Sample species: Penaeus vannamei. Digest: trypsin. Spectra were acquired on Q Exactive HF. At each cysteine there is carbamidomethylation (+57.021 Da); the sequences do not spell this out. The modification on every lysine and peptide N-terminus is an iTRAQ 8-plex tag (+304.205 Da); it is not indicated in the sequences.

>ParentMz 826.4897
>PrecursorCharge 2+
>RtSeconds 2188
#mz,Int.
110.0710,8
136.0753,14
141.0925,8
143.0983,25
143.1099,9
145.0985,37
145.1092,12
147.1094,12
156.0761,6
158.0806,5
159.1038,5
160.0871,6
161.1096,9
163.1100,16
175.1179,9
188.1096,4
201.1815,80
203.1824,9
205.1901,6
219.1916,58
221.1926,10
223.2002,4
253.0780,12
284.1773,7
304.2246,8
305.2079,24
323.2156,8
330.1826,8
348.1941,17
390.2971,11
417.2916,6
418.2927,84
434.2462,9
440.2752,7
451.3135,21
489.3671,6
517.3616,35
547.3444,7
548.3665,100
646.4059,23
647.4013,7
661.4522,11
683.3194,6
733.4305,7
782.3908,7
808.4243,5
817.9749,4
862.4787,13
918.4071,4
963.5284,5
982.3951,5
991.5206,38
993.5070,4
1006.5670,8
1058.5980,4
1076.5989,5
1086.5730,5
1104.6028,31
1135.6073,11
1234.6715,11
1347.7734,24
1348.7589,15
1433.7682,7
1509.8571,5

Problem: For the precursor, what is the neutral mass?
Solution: The neutral mass is 1650.965 Da, from (m/z − 1.00728) × 2.

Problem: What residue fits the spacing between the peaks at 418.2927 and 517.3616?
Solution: The residue matching the gap of 99.0689 is valine (V), residue mass 99.0684.

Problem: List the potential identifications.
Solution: {"LVESEELPK": "very high, 99%"}

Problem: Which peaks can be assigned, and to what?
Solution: 305.2079 cleaved tag, 390.2971 a1, 418.2927 b1, 451.3135 y1, 489.3671 a2, 517.3616 b2, 548.3665 y2, 646.4059 b3, 661.4522 y3, 733.4305 b4, 817.9749 parent-NH3++, 862.4787 b5, 963.5284 a6, 991.5206 b6, 1006.5670 y6, 1104.6028 b7, 1135.6073 y7, 1234.6715 y8

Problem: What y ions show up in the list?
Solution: y1, y2, y3, y6, y7 and y8.